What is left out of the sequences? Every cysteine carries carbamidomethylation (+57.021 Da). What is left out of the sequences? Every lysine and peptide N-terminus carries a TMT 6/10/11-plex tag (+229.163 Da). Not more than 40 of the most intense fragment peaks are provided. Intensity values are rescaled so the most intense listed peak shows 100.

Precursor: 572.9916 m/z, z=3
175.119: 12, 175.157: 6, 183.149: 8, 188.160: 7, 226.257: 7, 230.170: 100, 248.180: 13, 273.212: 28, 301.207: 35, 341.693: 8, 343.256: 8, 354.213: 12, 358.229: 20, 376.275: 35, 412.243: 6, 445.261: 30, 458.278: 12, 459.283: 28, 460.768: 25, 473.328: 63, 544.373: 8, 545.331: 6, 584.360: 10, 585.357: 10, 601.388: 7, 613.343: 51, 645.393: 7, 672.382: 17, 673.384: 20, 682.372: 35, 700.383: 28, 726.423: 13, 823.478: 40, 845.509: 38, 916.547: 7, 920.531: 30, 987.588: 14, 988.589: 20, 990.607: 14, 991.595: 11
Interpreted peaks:
mz,ion
175.119,y1 +R
726.423,y8
823.478,y9 +P
412.243,y9^2+
920.531,y10 +P
460.768,y10^2+
358.229,b1 +Q
445.261,b2 +S
700.383,b5 +PAS
354.213,y3-17
682.372,b5-18
230.170,tag ion
Candidate peptides:
#1 QSPASPPPLGGGAPVR (99%)
Monoisotopic mass: 1715.9522 Da
Share of listed intensity explained: 41%
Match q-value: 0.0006
Protein match: Protein scribble homolog (SCRIB, Q14160)
Species: Homo sapiens
Order not fixed by the main ion series: P3-S5, L9-V15

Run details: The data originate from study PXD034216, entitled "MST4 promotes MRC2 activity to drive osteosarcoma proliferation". The sample was sourced from Homo sapiens. Recorded for this sample: strain: SaOS-2; material: osteosarcoma cells; tmt mix: MST4 overexpression and empty vector control, three replicates each. Protease for the digest: trypsin. Mass spectrometer Orbitrap Fusion, fragmentation HCD.